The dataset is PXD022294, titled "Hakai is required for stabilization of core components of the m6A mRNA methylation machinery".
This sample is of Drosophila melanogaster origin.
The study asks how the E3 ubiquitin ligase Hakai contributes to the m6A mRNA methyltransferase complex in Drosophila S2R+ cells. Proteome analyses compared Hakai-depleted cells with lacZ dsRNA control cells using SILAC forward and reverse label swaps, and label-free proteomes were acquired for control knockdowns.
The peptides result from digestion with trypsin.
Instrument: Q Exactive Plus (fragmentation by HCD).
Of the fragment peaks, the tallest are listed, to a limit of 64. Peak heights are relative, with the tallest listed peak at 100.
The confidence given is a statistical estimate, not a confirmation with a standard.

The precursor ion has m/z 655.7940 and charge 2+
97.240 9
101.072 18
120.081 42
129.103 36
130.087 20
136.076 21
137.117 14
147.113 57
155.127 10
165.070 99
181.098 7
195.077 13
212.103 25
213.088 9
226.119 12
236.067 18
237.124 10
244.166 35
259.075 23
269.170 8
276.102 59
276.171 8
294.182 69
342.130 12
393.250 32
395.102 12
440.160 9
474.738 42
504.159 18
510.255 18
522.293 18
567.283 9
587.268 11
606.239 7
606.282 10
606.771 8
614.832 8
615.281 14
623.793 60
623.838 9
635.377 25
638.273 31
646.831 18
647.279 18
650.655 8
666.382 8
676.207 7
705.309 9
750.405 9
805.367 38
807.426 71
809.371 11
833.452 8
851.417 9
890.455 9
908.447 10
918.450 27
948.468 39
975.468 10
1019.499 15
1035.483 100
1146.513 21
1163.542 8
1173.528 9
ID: M[Oxidation]QC[Nethylmaleimide]GDLEVFK - 0.99
Mods: oxidation on M1 and N-ethylmaleimide on C3
Formula: C56H87N13O19S2
Precursor error: +4.0 ppm
Matched intensity: 52%
Protein: Eukaryotic translation initiation factor 3 subunit L (eIF3l, Q9VTU4)
Neutral mass: 1309.573 Da
Annotation: 101.072 -> imm(Q), 120.081 -> imm(F), 129.103 -> y1-H2O, 130.087 -> y1-NH3, 147.113 -> y1, 212.103 -> b2-CH4SO, 259.075 -> b2-NH3, 276.102 -> b2, 276.171 -> y2-H2O, 294.182 -> y2, 393.250 -> y3, 440.160 -> b3-CH4SO, 504.159 -> b3, 522.293 -> y4, 623.793 -> prec-CH4SO²⁺, 635.377 -> y5, 647.279 -> prec-NH3²⁺, 676.207 -> b5, 750.405 -> y6, 807.426 -> y7, 1035.483 -> y8, 1146.513 -> y9-NH3, 1163.542 -> y9